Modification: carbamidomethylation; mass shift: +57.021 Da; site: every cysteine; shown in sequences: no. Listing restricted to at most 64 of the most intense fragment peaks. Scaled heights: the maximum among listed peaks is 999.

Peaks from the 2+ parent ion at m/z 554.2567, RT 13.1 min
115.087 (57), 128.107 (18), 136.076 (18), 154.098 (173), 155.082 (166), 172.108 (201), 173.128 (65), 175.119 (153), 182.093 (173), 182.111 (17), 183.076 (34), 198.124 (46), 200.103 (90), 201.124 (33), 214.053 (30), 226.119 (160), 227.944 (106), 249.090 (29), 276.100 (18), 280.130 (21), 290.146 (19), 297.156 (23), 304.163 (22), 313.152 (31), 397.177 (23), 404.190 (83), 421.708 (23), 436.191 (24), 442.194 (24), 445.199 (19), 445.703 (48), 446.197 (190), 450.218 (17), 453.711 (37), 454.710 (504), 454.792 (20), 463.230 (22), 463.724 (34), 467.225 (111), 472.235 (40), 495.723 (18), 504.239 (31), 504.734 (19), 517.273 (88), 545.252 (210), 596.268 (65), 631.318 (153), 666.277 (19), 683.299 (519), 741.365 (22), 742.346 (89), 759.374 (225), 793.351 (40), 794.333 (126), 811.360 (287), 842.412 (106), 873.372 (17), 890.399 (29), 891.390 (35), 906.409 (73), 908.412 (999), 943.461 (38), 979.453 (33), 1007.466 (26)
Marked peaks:
y1 175.119
y2 304.163
y3 467.225
y4 596.268
y5 683.299
y6 811.360
y7 908.412
y7 2+ 454.710
y8 979.453
b2 200.103
b3 297.156
y5-NH3 666.277
y6-H2O 793.351
y6-NH3 794.333
y6-H2O 2+ 397.177
y7-H2O 890.399
y7-NH3 891.390
y7-H2O 2+ 445.703
y7-NH3 2+ 446.197
b2-H2O 182.093
b2-NH3 183.076
b3-NH3 280.130
a2 172.108
p-H2O 2+ 545.252
PQ-CO internal 198.124
PQ internal 226.119
PQS internal 313.152
PQSE internal 442.194
immonium Y 136.076
What it could be:
1) QAPQSEYER (0.99)
Modifications: none
Elemental formula: C46H70N14O18
Monoisotopic mass: 1106.4993 Da
Precursor error: -0.4 ppm
Matched intensity: 68%
Bonds covered: 8 of 8
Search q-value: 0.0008
From protein: Myosin-binding protein C, cardiac-type (Mybpc3, A0AAX6QX15)
Location: 326-334
Organism: Heterocephalus glaber

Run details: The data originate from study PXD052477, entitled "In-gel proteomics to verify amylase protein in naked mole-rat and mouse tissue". The study covers Mus musculus and Heterocephalus glaber. The proteins were cleaved with trypsin. Fragmentation: HCD; instrument: Orbitrap Exploris 480.